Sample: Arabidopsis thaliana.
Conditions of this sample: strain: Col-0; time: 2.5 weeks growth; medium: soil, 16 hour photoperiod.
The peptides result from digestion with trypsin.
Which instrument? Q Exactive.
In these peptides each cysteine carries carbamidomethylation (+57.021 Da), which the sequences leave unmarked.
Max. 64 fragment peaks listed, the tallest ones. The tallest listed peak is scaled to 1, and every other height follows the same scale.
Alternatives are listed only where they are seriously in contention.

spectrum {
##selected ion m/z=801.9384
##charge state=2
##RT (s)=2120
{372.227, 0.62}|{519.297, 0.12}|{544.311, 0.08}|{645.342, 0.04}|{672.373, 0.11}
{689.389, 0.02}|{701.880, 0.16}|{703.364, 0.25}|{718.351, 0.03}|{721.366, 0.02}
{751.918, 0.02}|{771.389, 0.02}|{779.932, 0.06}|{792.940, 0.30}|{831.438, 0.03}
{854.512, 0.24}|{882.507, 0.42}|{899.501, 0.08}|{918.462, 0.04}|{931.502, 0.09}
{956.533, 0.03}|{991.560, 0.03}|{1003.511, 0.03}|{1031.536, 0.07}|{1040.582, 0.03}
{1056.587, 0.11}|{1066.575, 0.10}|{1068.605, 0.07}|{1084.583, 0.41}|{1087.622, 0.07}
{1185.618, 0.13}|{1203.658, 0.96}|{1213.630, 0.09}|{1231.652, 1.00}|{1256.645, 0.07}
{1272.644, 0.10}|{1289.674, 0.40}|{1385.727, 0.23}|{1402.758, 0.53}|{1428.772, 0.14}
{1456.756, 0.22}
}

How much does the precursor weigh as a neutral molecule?
Computed: 1601.862 Da. Method: (m/z − 1.00728) × 2.

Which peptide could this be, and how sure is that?
* TVISDRPLW[+15.9949]FPGAK (confidence 90%)

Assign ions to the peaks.
372.23 (y4), 519.30 (y5 +F), 721.37 (y6 +W[+15.9949]), 931.50 (y8 +PL), 1087.62 (y9 +R), 544.31 (y9++), 1289.67 (y11 +SD), 645.34 (y11++), 1402.76 (y12 +I), 701.88 (y12++), 672.37 (b6), 882.51 (b8 +PL), 1084.58 (b9 +W[+15.9949]), 1231.65 (b10 +F), 1385.73 (b12 +PG), 1456.76 (b13 +A), 1185.62 (y10-NH3), 1272.64 (y11-NH3), 1066.58 (b9-H2O), 1213.63 (b10-H2O), 854.51 (a8), 1056.59 (a9), 1203.66 (a10), 1428.77 (a13), 792.94 (p-H2O++)